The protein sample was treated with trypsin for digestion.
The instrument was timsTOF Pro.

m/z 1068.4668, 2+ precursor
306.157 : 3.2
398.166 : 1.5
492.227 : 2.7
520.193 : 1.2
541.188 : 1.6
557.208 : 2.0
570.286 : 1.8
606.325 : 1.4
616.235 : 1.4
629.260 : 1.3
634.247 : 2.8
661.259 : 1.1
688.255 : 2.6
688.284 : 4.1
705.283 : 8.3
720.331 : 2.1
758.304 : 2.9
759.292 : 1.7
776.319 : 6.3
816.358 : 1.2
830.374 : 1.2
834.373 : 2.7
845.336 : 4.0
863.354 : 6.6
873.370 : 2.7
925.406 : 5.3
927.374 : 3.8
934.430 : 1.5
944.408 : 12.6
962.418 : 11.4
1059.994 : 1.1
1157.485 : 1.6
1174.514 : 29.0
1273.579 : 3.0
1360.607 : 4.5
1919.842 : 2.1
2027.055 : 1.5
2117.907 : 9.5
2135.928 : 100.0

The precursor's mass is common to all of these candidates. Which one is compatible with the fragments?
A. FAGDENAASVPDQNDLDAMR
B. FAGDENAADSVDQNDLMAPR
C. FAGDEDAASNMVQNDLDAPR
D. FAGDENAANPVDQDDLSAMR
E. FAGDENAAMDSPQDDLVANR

A: FAGDENAASVPDQNDLDAMR.

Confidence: 99%
Peak labels:
ion	m/z
y2	306.157
y4	492.227
b6-H2O	616.235
b6	634.247
b7-NH3	688.255
b7	705.283
y6	720.331
b8-H2O	758.304
b8-NH3	759.292
b8	776.319
y7-H2O	816.358
y7	834.373
b9-H2O	845.336
b9	863.354
a10	934.430
b10-H2O	944.408
b10	962.418
b12-NH3	1157.485
b12	1174.514
y11	1273.579
y12	1360.607
parent	2135.928